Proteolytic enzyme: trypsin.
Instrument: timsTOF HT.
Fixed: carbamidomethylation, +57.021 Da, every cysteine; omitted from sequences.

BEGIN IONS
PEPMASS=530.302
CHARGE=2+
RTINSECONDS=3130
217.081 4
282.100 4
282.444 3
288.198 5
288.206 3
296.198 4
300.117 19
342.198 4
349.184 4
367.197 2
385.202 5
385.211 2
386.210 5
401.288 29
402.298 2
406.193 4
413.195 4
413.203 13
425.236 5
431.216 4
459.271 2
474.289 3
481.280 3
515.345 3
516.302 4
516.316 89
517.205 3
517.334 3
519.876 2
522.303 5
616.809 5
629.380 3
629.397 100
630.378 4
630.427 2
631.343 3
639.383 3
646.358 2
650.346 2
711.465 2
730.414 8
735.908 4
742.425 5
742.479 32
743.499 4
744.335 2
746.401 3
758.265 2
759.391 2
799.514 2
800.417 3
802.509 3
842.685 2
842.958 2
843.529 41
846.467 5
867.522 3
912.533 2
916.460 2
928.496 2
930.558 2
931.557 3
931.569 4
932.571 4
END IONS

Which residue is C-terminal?
That is arginine (R).

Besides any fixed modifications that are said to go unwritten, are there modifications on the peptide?
The answer is no.

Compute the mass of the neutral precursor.
1058.589 Da; that is (m/z − 1.00728) times 2.

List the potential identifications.
ESTLIDILR, 99%

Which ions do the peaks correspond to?
| m/z | ion |
|---|---|
| 217.081 | b2 |
| 288.206 | y2 |
| 300.117 | b3-H2O |
| 401.288 | y3 |
| 413.203 | b4-H2O |
| 431.216 | b4 |
| 516.316 | y4 |
| 629.397 | y5 |
| 742.479 | y6 |
| 843.529 | y7 |
| 930.558 | y8 |

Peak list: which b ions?
b2 and b4.

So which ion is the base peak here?
m/z 629.397 is y5: the last 5 residues (IDILR), charge 1+.